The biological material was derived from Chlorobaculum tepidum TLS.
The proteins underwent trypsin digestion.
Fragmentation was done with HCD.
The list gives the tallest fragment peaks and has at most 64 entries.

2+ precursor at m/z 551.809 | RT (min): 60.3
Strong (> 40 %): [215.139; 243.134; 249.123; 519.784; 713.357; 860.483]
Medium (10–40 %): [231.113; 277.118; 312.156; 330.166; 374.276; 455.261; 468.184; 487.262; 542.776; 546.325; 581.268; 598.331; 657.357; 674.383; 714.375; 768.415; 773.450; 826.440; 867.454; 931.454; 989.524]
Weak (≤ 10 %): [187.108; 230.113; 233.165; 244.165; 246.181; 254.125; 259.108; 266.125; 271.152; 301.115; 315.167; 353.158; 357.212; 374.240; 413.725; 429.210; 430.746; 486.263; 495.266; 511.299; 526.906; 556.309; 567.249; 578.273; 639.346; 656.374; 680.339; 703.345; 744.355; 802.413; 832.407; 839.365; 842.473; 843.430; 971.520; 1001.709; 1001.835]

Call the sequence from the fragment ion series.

Converting the precursor at m/z 551.809 (2+) to neutral mass gives 1101.603 Da.

y ladder from the C-terminus, baseline water + proton = 19.018:
y2 246.181: +227.163 = a mass that would fit K + V
y3 374.276: +128.095 = K
y5 546.325: +172.049 = a mass that would fit D + G
y6 674.383: +128.058 = Q
y7 773.450: +99.067 = V
y8 860.483: +87.033 = S
y9 989.524: +129.041 = E
What is left from the last y ion to MH+: 113.09 = L/I

We read the b series from the N-terminus, starting from a proton (1.007):
b2 243.134: +242.127 = a mass that would fit E + L/I, or K + N
b3 330.166: +87.032 = S

What the steps support is LESVQ<172.049>K<227.163>; they leave the rest open. Each L may be isoleucine.

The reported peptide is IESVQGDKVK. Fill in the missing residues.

172.049 Da is GD, whose residues add up to 172.048.
227.163 Da is VK, whose residues add up to 227.163.
Whole peptide: calculated 1101.603 Da, measured 1101.603.

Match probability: 99%
Assignments: 246.181 -> y2, 374.276 -> y3, 546.325 -> y5, 674.383 -> y6, 773.450 -> y7, 860.483 -> y8, 430.746 -> y8++, 989.524 -> y9, 495.266 -> y9++, 243.134 -> b2, 330.166 -> b3, 656.374 -> y6-H2O, 657.357 -> y6-NH3, 842.473 -> y8-H2O, 971.520 -> y9-H2O, 486.263 -> y9-H2O++, 312.156 -> b3-H2O, 215.139 -> a2, 187.108 -> int(SV), 301.115 -> int(QGD), 315.167 -> int(SVQ), 429.210 -> int(QGDK)